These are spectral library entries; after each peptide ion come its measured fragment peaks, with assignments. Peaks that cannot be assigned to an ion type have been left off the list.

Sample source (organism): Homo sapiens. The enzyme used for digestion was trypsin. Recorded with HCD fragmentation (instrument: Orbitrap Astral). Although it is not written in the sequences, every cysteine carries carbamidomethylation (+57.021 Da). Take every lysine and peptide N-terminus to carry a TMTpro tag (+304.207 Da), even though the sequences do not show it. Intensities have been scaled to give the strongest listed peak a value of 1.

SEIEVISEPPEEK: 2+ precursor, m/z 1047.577
392.24 <0.15> b1+;
493.29 <0.09> a2+;
521.29 <0.16> b2+;
580.36 <0.16> y2+;
606.39 <0.18> a3+;
709.41 <0.09> y3+;
763.42 <0.48> b4+;
862.48 <0.25> b5+;
903.51 <1.00> y5+;
975.56 <0.51> b6+;
1163.64 <0.18> a8+;
1173.64 <0.13> b8-H2O+;
1191.65 <0.27> b8+;
1232.66 <0.11> y8+;
1331.72 <0.16> y9+
Posterior probability: 0.99

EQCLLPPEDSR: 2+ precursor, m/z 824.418
112.09 <0.16> imm R-NH3;
175.12 <0.13> y1+;
262.15 <1.00> y2+;
406.26 <0.20> a1+;
434.26 <0.22> b1+;
603.27 <0.15> y5+;
683.30 <0.17> y6-NH3+;
700.33 <0.22> y6+;
722.35 <0.22> b3+;
813.42 <0.13> y7+;
815.41 <0.30> parent-H2O++;
818.40 <0.11> b4-NH3+;
835.43 <0.54> b4+;
948.52 <0.14> b5+;
1086.52 <0.18> y9+
Posterior probability: 0.99

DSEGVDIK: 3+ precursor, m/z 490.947
157.10 <0.06> int GV;
201.12 <0.17> int DI-CO;
215.10 <0.05> int VD;
229.12 <0.02> int DI;
272.13 <0.03> int GVD;
305.21 <0.03> whole tag;
420.24 <0.12> b1+;
451.32 <1.00> y1+;
479.28 <0.01> a2+;
489.26 <0.05> b2-H2O+;
507.27 <0.19> b2+;
564.40 <0.19> y2+;
608.32 <0.04> a3+;
636.32 <0.20> b3+;
661.42 <0.02> y3-H2O+;
665.34 <0.03> a4+;
675.32 <0.07> b4-H2O+;
679.43 <0.29> y3+;
693.34 <0.65> b4+;
735.92 <0.02> parent++;
764.41 <0.06> a5+;
792.40 <0.15> b5+;
889.43 <0.02> b6-H2O+;
907.43 <0.45> b6+
Posterior probability: 0.99

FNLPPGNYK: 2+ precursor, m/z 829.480
305.21 <0.24> whole tag;
366.18 <0.04> int PPGN;
424.29 <0.09> a1+;
451.32 <0.33> y1+;
452.28 <0.40> b1+;
490.28 <0.05> y6++;
538.33 <0.16> a2+;
566.33 <1.00> b2+;
614.38 <0.09> y2+;
651.42 <0.33> a3+;
661.41 <0.05> b3-H2O+;
679.41 <0.52> b3+;
728.43 <0.06> y3+;
776.46 <0.10> b4+;
785.45 <0.10> y4+;
820.97 <0.05> parent-NH3++;
882.50 <0.27> y5+;
979.55 <0.68> y6+;
1092.64 <0.11> y7+
Posterior probability: 0.99